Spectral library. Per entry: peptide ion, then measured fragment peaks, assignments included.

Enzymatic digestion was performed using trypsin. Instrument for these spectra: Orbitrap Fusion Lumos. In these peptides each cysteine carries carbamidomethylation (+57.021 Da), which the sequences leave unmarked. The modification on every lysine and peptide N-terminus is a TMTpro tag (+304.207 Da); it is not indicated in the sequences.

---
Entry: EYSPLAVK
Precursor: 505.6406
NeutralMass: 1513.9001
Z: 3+
msms:
- mz: 684.351
  intensity: 100
  ann: "b3"
- mz: 451.319
  intensity: 82
  ann: "y1"
- mz: 666.341
  intensity: 81
  ann: "b3-H2O"
- mz: 550.388
  intensity: 42
  ann: "y2"
- mz: 621.425
  intensity: 39
  ann: "y3"
- mz: 597.320
  intensity: 27
  ann: "b2"
- mz: 434.257
  intensity: 26
  ann: "b1"
- mz: 333.674
  intensity: 14
- mz: 894.487
  intensity: 13
  ann: "b5"
- mz: 656.356
  intensity: 10
  ann: "a3"
- mz: 183.149
  intensity: 9
  ann: "internal PL-CO"
- mz: 226.822
  intensity: 8
- mz: 965.525
  intensity: 8
  ann: "b6"
- mz: 391.206
  intensity: 7
- mz: 734.507
  intensity: 7
  ann: "y4"
- mz: 211.144
  intensity: 7
  ann: "internal PL"
- mz: 382.200
  intensity: 6
- mz: 305.214
  intensity: 6
  ann: "tag ion"
- mz: 282.181
  intensity: 5
  ann: "internal PLA"
- mz: 569.323
  intensity: 5
  ann: "a2"
- mz: 342.679
  intensity: 4
- mz: 683.348
  intensity: 4
- mz: 866.492
  intensity: 4
  ann: "a5"
- mz: 450.316
  intensity: 4
- mz: 143.118
  intensity: 4
- mz: 233.179
  intensity: 4
- mz: 665.340
  intensity: 3
- mz: 560.301
  intensity: 3
- mz: 406.262
  intensity: 3
  ann: "a1"
- mz: 136.075
  intensity: 3
  ann: "imm Y"
- mz: 377.208
  intensity: 2
- mz: 232.176
  intensity: 2
- mz: 549.386
  intensity: 2
- mz: 719.403
  intensity: 2
- mz: 368.203
  intensity: 2
- mz: 275.697
  intensity: 2
  ann: "y2 2+"
- mz: 531.381
  intensity: 2
- mz: 388.288
  intensity: 2
- mz: 233.091
  intensity: 2
- mz: 328.682
  intensity: 2
Estimated confidence: high, 99%

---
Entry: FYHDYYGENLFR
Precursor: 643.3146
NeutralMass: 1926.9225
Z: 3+
msms:
- mz: 434.219
  intensity: 100
  ann: "b4 2+"
- mz: 258.155
  intensity: 82
- mz: 226.829
  intensity: 82
- mz: 758.925
  intensity: 77
- mz: 136.075
  intensity: 75
  ann: "imm Y"
- mz: 747.418
  intensity: 75
- mz: 323.225
  intensity: 71
- mz: 615.345
  intensity: 71
  ann: "b2"
- mz: 505.952
  intensity: 64
- mz: 924.998
  intensity: 62
- mz: 758.423
  intensity: 61
- mz: 226.813
  intensity: 60
- mz: 496.953
  intensity: 58
- mz: 110.071
  intensity: 58
  ann: "imm H"
- mz: 555.307
  intensity: 55
- mz: 686.380
  intensity: 53
- mz: 434.909
  intensity: 52
- mz: 533.324
  intensity: 49
- mz: 735.376
  intensity: 47
  ann: "y6"
- mz: 434.574
  intensity: 46
- mz: 617.001
  intensity: 44
- mz: 660.865
  intensity: 43
- mz: 434.257
  intensity: 43
- mz: 660.360
  intensity: 40
- mz: 343.694
  intensity: 38
- mz: 898.436
  intensity: 37
  ann: "y7"
- mz: 451.318
  intensity: 32
- mz: 452.286
  intensity: 31
  ann: "b1"
- mz: 832.456
  intensity: 31
- mz: 1176.528
  intensity: 31
  ann: "y9"
- mz: 597.659
  intensity: 30
- mz: 472.928
  intensity: 29
- mz: 616.666
  intensity: 29
- mz: 924.499
  intensity: 28
- mz: 668.373
  intensity: 28
- mz: 440.578
  intensity: 28
- mz: 1061.505
  intensity: 27
  ann: "y8"
- mz: 867.978
  intensity: 25
- mz: 831.957
  intensity: 23
- mz: 787.429
  intensity: 23
Estimated confidence: high, 99%

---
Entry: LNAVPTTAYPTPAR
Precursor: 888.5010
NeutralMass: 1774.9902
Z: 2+
msms:
- mz: 1616.862
  intensity: 100
- mz: 1075.558
  intensity: 68
- mz: 1615.861
  intensity: 64
- mz: 702.446
  intensity: 44
  ann: "b4"
- mz: 1074.555
  intensity: 43
  ann: "y10"
- mz: 603.377
  intensity: 40
  ann: "b3"
- mz: 418.298
  intensity: 34
  ann: "b1"
- mz: 1359.703
  intensity: 34
- mz: 1620.871
  intensity: 33
- mz: 532.340
  intensity: 17
  ann: "b2"
- mz: 226.826
  intensity: 15
- mz: 880.486
  intensity: 15
- mz: 390.303
  intensity: 14
  ann: "a1"
- mz: 1599.842
  intensity: 12
- mz: 305.214
  intensity: 12
  ann: "tag ion"
- mz: 866.990
  intensity: 12
- mz: 326.182
  intensity: 11
  ann: "y3-NH3"
- mz: 1174.628
  intensity: 11
- mz: 1572.832
  intensity: 11
- mz: 674.450
  intensity: 10
  ann: "a4"
- mz: 1598.834
  intensity: 10
- mz: 1358.711
  intensity: 10
  ann: "y13"
- mz: 541.308
  intensity: 9
  ann: "y5"
- mz: 1245.665
  intensity: 8
- mz: 575.384
  intensity: 8
  ann: "a3"
- mz: 1544.827
  intensity: 8
- mz: 1614.859
  intensity: 7
- mz: 679.072
  intensity: 7
- mz: 1571.841
  intensity: 7
- mz: 879.996
  intensity: 6
- mz: 343.208
  intensity: 6
  ann: "y3"
- mz: 1173.625
  intensity: 6
  ann: "y11"
- mz: 1472.790
  intensity: 6
- mz: 1031.531
  intensity: 5
- mz: 1244.658
  intensity: 5
  ann: "y12"
- mz: 232.177
  intensity: 5
- mz: 704.370
  intensity: 5
  ann: "y6"
- mz: 1646.862
  intensity: 5
- mz: 1644.850
  intensity: 4
- mz: 1057.531
  intensity: 4
  ann: "y10-NH3"
Estimated confidence: high, 99%

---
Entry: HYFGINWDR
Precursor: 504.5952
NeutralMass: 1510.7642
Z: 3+
msms:
- mz: 442.272
  intensity: 100
  ann: "b1"
- mz: 136.075
  intensity: 58
  ann: "imm Y"
- mz: 760.372
  intensity: 49
  ann: "y6"
- mz: 907.440
  intensity: 27
  ann: "y7"
- mz: 414.277
  intensity: 27
  ann: "a1"
- mz: 207.642
  intensity: 26
- mz: 590.267
  intensity: 25
  ann: "y4"
- mz: 221.640
  intensity: 16
  ann: "b1 2+"
- mz: 120.081
  intensity: 16
  ann: "imm F"
- mz: 175.119
  intensity: 15
  ann: "y1"
- mz: 605.335
  intensity: 14
  ann: "b2"
- mz: 303.171
  intensity: 12
  ann: "b2 2+"
- mz: 405.216
  intensity: 10
  ann: "b4 2+"
- mz: 1070.503
  intensity: 9
  ann: "y8"
- mz: 305.214
  intensity: 9
  ann: "tag ion"
- mz: 703.351
  intensity: 8
  ann: "y5"
- mz: 573.240
  intensity: 8
  ann: "y4-NH3"
- mz: 476.224
  intensity: 6
  ann: "y3"
- mz: 289.174
  intensity: 6
- mz: 362.708
  intensity: 6
- mz: 283.144
  intensity: 6
- mz: 110.071
  intensity: 6
  ann: "imm H"
- mz: 577.341
  intensity: 6
  ann: "a2"
- mz: 809.424
  intensity: 5
  ann: "b4"
- mz: 441.269
  intensity: 5
- mz: 226.816
  intensity: 5
- mz: 273.134
  intensity: 4
  ann: "internal NW-CO"
- mz: 301.129
  intensity: 4
  ann: "internal NW"
- mz: 743.347
  intensity: 4
  ann: "y6-NH3"
- mz: 459.198
  intensity: 3
  ann: "y3-NH3"
- mz: 285.156
  intensity: 3
  ann: "internal GIN"
- mz: 290.146
  intensity: 3
  ann: "y2"
- mz: 376.706
  intensity: 3
  ann: "b3 2+"
- mz: 442.171
  intensity: 2
- mz: 451.319
  intensity: 2
- mz: 752.402
  intensity: 2
  ann: "b3"
- mz: 601.236
  intensity: 2
- mz: 251.204
  intensity: 2
- mz: 368.160
  intensity: 2
  ann: "internal YFG"
- mz: 273.118
  intensity: 2
  ann: "y2-NH3"
Estimated confidence: high, 99%